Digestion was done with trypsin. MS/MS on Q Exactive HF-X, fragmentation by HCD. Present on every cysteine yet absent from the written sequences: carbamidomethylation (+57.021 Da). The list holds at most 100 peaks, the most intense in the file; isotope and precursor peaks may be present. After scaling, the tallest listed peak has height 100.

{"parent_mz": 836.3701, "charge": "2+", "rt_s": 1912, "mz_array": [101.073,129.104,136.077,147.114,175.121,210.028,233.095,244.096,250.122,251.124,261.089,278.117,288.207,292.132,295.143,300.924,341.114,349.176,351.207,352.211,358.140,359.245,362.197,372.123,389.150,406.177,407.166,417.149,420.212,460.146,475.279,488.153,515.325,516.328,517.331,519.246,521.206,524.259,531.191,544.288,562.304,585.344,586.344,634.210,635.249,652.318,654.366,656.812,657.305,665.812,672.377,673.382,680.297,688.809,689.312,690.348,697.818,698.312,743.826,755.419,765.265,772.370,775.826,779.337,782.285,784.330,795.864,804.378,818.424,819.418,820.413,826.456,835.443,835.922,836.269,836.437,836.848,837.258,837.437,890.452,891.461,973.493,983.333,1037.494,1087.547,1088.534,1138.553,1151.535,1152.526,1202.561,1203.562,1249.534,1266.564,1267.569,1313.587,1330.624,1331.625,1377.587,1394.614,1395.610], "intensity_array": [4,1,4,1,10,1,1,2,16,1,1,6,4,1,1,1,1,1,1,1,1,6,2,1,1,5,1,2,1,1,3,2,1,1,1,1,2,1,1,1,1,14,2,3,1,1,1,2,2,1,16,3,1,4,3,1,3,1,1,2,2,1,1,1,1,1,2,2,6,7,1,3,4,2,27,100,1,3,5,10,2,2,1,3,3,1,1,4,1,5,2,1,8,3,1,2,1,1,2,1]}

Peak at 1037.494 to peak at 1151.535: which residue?
Spacing 114.041 -> asparagine (N), residue mass 114.043.

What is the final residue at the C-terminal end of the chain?
Arginine, i.e. R.

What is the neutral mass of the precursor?
It comes to 1670.726 Da, via (m/z − 1.00728) × 2.

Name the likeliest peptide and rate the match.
{"NYQDNM[Oxidation]AM[Oxidation]SPEAIR": "99%"}

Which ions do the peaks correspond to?
y1 = 175.121 | y2 = 288.207 | y3 = 359.245 | y5 = 585.344 | y6 = 672.377 | y7 = 819.418 | y8 = 890.452 | y9 = 1037.494 | y9++ = 519.246 | y10 = 1151.535 | y11 = 1266.564 | y12 = 1394.614 | y12++ = 697.818 | b2 = 278.117 | b3 = 406.177 | b4 = 521.206 | b5 = 635.249 | b6 = 782.285 | y6-H2O = 654.366 | y7-CH4SO = 755.419 | y8-CH4SO = 826.456 | y9-CH4SO = 973.493 | y11-CH4SO = 1202.561 | y11-NH3 = 1249.534 | y12-CH4SO = 1330.624 | y12-NH3 = 1377.587 | y12-CH4SO++ = 665.812 | y12-H2O++ = 688.809 | b2-NH3 = 261.089 | b3-NH3 = 389.150 | b6-NH3 = 765.265 | b8-NH3 = 983.333 | a2 = 250.122 | int(QD) = 244.096 | int(YQ) = 292.132 | int(QDN) = 358.140 | Q immonium = 101.073 | Y immonium = 136.077 | a2 isotope = 251.124 | y5 isotope = 586.344 | y6 isotope = 673.382 | y12-H2O++ isotope = 689.312 | y8 isotope = 891.461 | y11-CH4SO isotope = 1203.562 | y11 isotope = 1267.569 | y12-CH4SO isotope = 1331.625 | y12 isotope = 1395.610

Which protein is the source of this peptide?
Putative host cell surface-exposed lipoprotein Ltp-like HTH region domain-containing protein (CKN69_11870, A0A7Z8G3E2, Carnobacterium divergens), residues 152 to 165.

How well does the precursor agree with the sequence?
m/z calculated: 836.3587. Resulting error: +13.6 ppm.

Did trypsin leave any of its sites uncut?
None.